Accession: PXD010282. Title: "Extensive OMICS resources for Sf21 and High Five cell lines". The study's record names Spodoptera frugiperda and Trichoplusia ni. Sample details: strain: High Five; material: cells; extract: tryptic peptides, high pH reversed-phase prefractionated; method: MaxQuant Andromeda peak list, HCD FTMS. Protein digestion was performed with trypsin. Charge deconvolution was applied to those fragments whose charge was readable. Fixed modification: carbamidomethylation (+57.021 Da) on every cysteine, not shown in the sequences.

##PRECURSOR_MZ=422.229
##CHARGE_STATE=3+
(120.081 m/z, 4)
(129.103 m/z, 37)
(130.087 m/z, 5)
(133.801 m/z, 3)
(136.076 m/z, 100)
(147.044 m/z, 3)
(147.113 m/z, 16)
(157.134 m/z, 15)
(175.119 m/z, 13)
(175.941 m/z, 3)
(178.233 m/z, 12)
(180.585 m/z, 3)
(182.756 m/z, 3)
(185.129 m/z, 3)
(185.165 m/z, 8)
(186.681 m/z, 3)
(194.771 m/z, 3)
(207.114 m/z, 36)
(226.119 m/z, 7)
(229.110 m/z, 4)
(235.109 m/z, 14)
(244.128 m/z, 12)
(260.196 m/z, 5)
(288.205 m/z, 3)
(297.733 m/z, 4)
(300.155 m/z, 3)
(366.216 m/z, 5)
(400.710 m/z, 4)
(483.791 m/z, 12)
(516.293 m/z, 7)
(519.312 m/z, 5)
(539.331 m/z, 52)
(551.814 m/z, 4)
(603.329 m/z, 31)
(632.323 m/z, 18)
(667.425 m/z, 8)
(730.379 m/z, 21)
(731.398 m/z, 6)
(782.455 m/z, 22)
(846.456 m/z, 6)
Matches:
  YAALDKPM[+15.9949]AIR: 99%
Mods: oxidation on M8
Molecular formula: C56H93N15O16S
Matched intensity: 62%
Protein match: Spectrin alpha chain isoform X1 (LOC113494614, A0A7E5VKL6)
Observed mass: 1263.665 Da
Peak annotations:
136.076  Y immonium
157.134  internal-AL-CO
175.119  y1
185.129  internal-AL
207.114  a2
235.109  b2
244.128  internal-DK
288.205  y2
300.155  internal-ALD
366.216  y6(2+)
539.331  y5-CH4SO
603.329  y5
667.425  y6-CH4SO
782.455  y7-CH4SO
846.456  y7